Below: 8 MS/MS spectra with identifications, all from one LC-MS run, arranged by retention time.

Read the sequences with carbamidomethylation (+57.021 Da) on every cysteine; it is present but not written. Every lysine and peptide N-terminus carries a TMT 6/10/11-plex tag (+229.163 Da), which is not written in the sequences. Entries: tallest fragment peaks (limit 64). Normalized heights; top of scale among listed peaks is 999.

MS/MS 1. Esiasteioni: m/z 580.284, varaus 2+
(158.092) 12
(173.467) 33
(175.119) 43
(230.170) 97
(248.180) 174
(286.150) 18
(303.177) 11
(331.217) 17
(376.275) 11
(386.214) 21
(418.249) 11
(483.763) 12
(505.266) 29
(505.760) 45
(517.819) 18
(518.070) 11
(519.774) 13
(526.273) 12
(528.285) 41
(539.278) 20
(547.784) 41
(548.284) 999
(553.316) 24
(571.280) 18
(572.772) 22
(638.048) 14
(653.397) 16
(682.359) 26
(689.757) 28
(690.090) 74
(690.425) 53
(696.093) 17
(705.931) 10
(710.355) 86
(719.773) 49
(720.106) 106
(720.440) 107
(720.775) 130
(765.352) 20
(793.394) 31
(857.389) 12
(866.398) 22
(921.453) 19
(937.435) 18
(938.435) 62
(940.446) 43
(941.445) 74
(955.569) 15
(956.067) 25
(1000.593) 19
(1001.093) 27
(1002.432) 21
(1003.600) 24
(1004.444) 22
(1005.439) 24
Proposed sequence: TSYEM[Oxidation]QR
Confidence: 0.90
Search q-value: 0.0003 | From protein: Phosphoribosylformylglycinamidine synthase (CTHT_0031290, G0S4K1) | Position in protein: 1038-1044
Peak assignments: 548.28 -> prec-CH4SO 2+ | 230.17 -> tag ion | 710.36 -> b4 | 175.12 -> y1 | 793.39 -> b5-CH4SO | 682.36 -> a4 | 553.32 -> a3 | 386.21 -> y3-CH4SO | 765.35 -> y6-CH4SO | 921.45 -> b6-CH4SO | 286.15 -> y2-NH3 | 571.28 -> prec-H2O 2+ | 331.22 -> b1 | 857.39 -> b5 | 158.09 -> y1-NH3 | 418.25 -> b2 | 303.18 -> y2

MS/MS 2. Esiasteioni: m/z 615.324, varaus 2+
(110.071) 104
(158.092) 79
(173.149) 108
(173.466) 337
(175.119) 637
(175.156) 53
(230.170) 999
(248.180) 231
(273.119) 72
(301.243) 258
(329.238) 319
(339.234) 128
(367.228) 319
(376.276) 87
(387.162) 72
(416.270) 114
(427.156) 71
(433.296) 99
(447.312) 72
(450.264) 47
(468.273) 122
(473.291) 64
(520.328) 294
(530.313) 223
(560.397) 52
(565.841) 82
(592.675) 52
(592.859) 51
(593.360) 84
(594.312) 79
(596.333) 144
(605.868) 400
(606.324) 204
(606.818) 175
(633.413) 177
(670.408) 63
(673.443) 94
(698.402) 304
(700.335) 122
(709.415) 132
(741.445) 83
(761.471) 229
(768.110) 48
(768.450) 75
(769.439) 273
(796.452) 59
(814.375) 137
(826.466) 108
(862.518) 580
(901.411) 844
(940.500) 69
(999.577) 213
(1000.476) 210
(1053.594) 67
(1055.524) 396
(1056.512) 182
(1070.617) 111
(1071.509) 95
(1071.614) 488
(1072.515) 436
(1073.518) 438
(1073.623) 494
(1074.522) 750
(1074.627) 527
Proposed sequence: VSGGPAAGNDR
Confidence: 0.99
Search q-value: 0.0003 | From protein: Spindle assembly checkpoint component MAD1 (CTHT_0036630, G0S7K4) | Position in protein: 381-391
Peak assignments: 230.17 -> tag ion | 901.41 -> y10 | 175.12 -> y1 | 1055.52 -> b10 | 329.24 -> b1 | 698.40 -> b6 | 769.44 -> b7 | 301.24 -> a1 | 530.31 -> b4 | 606.32 -> prec-H2O 2+ | 814.38 -> y9 | 700.34 -> y7 | 416.27 -> b2 | 826.47 -> b8 | 741.45 -> a7 | 158.09 -> y1-NH3 | 273.12 -> y2-NH3 | 387.16 -> y3-NH3 | 940.50 -> b9 | 473.29 -> b3 | 670.41 -> a6
Likely also present: HTQLSGK, charge 2, m/z 614.87; its peaks: 376.28 -> y1 | 433.30 -> y2 | 468.27 -> b2 | 520.33 -> y3 | 596.33 -> b3 | 633.41 -> y4 | 709.42 -> b4 | 761.47 -> y5 | 796.45 -> b5 | 862.52 -> y6

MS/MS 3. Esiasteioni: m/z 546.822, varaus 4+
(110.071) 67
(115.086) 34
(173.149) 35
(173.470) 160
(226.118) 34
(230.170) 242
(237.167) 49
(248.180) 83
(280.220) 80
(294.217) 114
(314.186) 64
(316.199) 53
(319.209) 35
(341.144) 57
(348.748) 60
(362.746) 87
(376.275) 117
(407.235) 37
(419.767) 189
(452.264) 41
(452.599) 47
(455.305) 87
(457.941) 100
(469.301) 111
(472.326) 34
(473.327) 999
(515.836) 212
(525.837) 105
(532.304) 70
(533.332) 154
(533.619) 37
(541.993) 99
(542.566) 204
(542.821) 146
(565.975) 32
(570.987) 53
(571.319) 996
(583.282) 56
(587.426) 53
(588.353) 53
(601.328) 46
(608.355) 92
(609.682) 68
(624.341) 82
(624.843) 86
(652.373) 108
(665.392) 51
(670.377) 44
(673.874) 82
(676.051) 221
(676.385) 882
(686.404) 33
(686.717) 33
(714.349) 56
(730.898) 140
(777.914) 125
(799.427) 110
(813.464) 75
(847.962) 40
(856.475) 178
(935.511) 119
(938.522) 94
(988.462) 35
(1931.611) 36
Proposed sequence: KHNVFMRPQDPK
Confidence: 0.99
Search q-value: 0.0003 | From protein: hydroxyacylglutathione hydrolase (CTHT_0066070, G0SGE8) | Position in protein: 220-231
Peak assignments: 473.33 -> y2 | 571.32 -> b10 3+ | 230.17 -> tag ion | 542.57 -> prec-NH3 4+ | 419.77 -> b3 2+ | 856.48 -> b10 2+ | 542.82 -> prec-NH3 4+ isotope | 730.90 -> y10 2+ | 376.28 -> y1 | 294.22 -> b1 2+ | 469.30 -> b4 2+ | 799.43 -> y11 2+ | 457.94 -> b7 3+ | 608.36 -> b6 2+ | 362.75 -> b2 2+ | 624.84 -> y8 2+ isotope | 673.87 -> y9 2+ | 624.34 -> y8 2+ | 813.46 -> y5 | 110.07 -> imm(H) | 341.14 -> int. PQD | 588.35 -> y3 | 587.43 -> b1 | 237.17 -> y2 2+ | 847.96 -> b10-NH3 2+ | 407.24 -> y5 2+ | 226.12 -> int. PQ | 686.40 -> b7 2+

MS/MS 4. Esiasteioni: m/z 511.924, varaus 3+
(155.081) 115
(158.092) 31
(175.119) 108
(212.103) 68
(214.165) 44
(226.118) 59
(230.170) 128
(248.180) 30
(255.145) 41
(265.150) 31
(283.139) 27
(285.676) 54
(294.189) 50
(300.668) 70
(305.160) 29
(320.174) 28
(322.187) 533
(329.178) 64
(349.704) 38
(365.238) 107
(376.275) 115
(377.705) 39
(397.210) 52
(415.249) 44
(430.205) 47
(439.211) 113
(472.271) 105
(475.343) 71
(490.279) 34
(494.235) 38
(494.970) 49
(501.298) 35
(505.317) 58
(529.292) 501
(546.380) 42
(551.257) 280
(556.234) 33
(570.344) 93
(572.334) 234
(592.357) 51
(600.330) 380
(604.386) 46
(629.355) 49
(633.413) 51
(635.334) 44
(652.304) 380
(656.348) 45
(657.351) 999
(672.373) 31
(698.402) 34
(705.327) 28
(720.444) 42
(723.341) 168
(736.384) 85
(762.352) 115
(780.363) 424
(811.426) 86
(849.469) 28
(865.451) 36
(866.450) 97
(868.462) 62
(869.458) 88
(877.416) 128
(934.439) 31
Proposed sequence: GGAGGAGPGATGGDFR
Confidence: 0.99
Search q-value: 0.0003 | From protein: Pru domain-containing protein (CTHT_0057900, G0SCN9) | Position in protein: 183-198
Peak assignments: 657.35 -> b7 | 322.19 -> y2 | 529.29 -> b5 | 780.36 -> y8 | 600.33 -> b6 | 652.30 -> y6 | 551.26 -> y5 | 572.33 -> a6 | 723.34 -> y7 | 230.17 -> tag ion | 877.42 -> y9 | 155.08 -> int. GP | 762.35 -> y8-H2O | 439.21 -> y9 2+ | 175.12 -> y1 | 472.27 -> b4 | 811.43 -> b9 | 212.10 -> int. GPG | 226.12 -> int. AGP | 629.36 -> a7 | 430.21 -> y9-H2O 2+ | 415.25 -> b3 | 494.24 -> y4 | 501.30 -> a5 | 934.44 -> y10 | 158.09 -> y1-NH3 | 305.16 -> y2-NH3 | 705.33 -> y7-H2O | 283.14 -> int. GAGP

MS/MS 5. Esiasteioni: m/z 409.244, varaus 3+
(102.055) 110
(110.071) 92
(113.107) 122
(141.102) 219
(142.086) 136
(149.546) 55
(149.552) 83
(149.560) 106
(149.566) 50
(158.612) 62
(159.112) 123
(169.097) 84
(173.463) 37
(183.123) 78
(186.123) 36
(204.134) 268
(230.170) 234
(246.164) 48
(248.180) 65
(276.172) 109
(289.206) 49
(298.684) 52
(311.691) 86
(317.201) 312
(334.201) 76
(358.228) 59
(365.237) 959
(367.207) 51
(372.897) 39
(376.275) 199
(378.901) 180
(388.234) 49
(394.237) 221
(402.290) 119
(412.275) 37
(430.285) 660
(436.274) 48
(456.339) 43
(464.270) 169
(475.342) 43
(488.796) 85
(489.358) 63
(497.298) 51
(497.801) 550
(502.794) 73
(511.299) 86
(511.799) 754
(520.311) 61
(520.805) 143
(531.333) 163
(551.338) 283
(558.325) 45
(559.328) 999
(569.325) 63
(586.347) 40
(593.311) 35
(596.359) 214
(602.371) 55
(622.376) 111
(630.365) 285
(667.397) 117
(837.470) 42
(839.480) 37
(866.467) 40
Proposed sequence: LSEAGYK
Confidence: 0.85
Alternatives: something else 0.15
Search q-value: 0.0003 | From protein: Cellobiose dehydrogenase-like protein (CTHT_0020370, G0S3B0) | Position in protein: 269-275
Peak assignments: 559.33 -> b3 | 430.29 -> b2 | 630.37 -> b4 | 230.17 -> tag ion | 596.36 -> y3 | 376.28 -> y1 | 531.33 -> a3 | 402.29 -> a2 | 667.40 -> y4 | 102.06 -> imm(E) | 334.20 -> y4 2+ | 602.37 -> a4 | 298.68 -> y3 2+ | 412.28 -> b2-H2O

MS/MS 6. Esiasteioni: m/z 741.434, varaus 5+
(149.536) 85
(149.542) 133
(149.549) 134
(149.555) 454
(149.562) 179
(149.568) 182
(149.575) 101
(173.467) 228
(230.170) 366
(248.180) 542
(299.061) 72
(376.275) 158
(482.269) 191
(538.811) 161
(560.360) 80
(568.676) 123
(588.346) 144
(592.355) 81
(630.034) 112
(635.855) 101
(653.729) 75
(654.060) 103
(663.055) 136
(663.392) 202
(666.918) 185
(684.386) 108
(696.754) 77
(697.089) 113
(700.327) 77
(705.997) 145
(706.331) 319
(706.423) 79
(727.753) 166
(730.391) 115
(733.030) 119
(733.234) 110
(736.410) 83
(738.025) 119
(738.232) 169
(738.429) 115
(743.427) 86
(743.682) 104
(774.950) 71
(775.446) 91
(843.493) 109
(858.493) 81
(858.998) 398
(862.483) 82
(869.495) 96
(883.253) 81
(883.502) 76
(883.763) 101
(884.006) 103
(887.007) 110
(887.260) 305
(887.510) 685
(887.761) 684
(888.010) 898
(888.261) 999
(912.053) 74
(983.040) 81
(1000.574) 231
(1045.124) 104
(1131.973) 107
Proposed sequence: KCSEIVGGGKPSVPATDKIEQTQK
Confidence: 0.90
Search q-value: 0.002 | From protein: Vacuolar protein sorting/targeting protein 10 (CTHT_0009300, G0S0A2) | Position in protein: 683-706
Peak assignments: 859.00 -> y11 2+ | 230.17 -> tag ion | 1000.57 -> y14 2+ | 663.39 -> b13 3+ isotope | 482.27 -> b4 2+ | 666.92 -> y7 2+ | 738.23 -> prec-NH3 5+ isotope | 538.81 -> b5 2+ | 376.28 -> y1 | 588.35 -> b6 2+ | 663.06 -> b13 3+ | 568.68 -> b10 3+ | 738.03 -> prec-NH3 5+ | 738.43 -> prec-NH3 5+ 2nd isotope | 630.03 -> b12 3+ | 843.49 -> y18 3+ | 775.45 -> y9 2+ isotope | 862.48 -> y5 | 774.95 -> y9 2+

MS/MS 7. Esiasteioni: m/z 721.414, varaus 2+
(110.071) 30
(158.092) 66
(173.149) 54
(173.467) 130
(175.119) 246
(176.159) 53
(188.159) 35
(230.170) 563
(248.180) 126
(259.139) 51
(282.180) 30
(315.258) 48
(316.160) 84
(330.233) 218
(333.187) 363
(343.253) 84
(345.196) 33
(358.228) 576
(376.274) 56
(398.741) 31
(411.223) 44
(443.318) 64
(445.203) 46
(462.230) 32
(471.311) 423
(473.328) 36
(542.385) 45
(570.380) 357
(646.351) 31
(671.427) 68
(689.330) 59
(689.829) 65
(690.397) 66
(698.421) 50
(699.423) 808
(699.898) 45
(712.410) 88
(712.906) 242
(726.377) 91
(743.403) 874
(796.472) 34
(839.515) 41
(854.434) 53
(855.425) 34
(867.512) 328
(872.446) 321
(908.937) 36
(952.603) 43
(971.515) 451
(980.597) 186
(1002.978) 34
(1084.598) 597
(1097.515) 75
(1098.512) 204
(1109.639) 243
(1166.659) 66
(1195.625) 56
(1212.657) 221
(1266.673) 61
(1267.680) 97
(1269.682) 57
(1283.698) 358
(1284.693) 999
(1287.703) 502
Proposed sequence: QLVEPALEGTR
Confidence: 0.99
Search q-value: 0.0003 | From protein: NAD-dependent epimerase/dehydratase domain-containing protein (CTHT_0049530, G0SBA6) | Position in protein: 110-120
Peak assignments: 743.40 -> y7 | 699.42 -> b4 | 1084.60 -> y10 | 358.23 -> b1 | 230.17 -> tag ion | 971.52 -> y9 | 471.31 -> b2 | 333.19 -> y3 | 570.38 -> b3 | 867.51 -> b6 | 872.45 -> y8 | 175.12 -> y1 | 1109.64 -> b8 | 712.91 -> prec-NH3 2+ | 330.23 -> a1 | 980.60 -> b7 | 726.38 -> y7-NH3 | 712.41 -> prec-H2O 2+ | 316.16 -> y3-NH3 | 671.43 -> a4 | 158.09 -> y1-NH3 | 1166.66 -> b9 | 443.32 -> a2 | 854.43 -> y8-H2O | 259.14 -> y2-NH3 | 445.20 -> y4-NH3 | 542.39 -> a3 | 411.22 -> int. EPAL | 952.60 -> a7 | 839.52 -> a6 | 796.47 -> b5 | 855.43 -> y8-NH3 | 462.23 -> y4 | 646.35 -> y6 | 282.18 -> int. PAL

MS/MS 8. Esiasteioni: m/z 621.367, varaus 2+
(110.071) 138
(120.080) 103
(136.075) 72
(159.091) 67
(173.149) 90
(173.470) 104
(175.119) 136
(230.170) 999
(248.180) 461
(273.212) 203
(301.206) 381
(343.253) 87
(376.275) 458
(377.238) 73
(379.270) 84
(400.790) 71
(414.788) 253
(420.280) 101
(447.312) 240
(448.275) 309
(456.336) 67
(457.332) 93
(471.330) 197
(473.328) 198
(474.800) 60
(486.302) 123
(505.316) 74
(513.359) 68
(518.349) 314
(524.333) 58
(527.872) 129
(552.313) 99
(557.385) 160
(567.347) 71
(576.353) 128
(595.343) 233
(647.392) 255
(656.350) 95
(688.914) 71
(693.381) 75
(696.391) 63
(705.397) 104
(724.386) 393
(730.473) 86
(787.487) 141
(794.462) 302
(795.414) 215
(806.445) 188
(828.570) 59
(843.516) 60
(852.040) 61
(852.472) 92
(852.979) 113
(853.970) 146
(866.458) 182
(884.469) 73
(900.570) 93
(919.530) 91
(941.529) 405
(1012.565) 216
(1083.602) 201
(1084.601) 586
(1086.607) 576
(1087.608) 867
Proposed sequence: AFFEAAK
Confidence: 0.99
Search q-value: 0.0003 | From protein: Putative peroxisomal membrane protein (CTHT_0007200, G0RYM3) | Position in protein: 123-129
Peak assignments: 230.17 -> tag ion | 376.28 -> y1 | 941.53 -> y6 | 724.39 -> b4 | 301.21 -> b1 | 518.35 -> y3 | 448.28 -> b2 | 794.46 -> y5 | 647.39 -> y4 | 447.31 -> y2 | 595.34 -> b3 | 273.21 -> a1 | 866.46 -> b6 | 120.08 -> imm(F) | 420.28 -> a2 | 567.35 -> a3 | 696.39 -> a4
Likely also present: KVAAILTEAEK, charge 3, m/z 620.73; its peaks: 505.32 -> y2 | 576.35 -> y3 | 705.40 -> y4 | 806.45 -> y5 | 828.57 -> b4 | 919.53 -> y6

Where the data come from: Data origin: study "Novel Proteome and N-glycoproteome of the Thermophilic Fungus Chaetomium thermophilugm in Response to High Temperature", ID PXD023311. Taxonomy: Thermochaetoides thermophila. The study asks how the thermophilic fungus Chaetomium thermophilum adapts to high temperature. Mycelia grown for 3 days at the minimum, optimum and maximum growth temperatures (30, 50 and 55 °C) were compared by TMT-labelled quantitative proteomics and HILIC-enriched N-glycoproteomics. Recorded for this sample: strain: CGMCC 3.17990; material: mycelium; medium: CCM medium; time: 3 days growth; temperature: 30, 50 and 55 °C mixed in one TMT set; fraction: 13. Cleaved with trypsin. The peptide ions were fragmented by HCD; the mass spectrometer was Q Exactive Plus.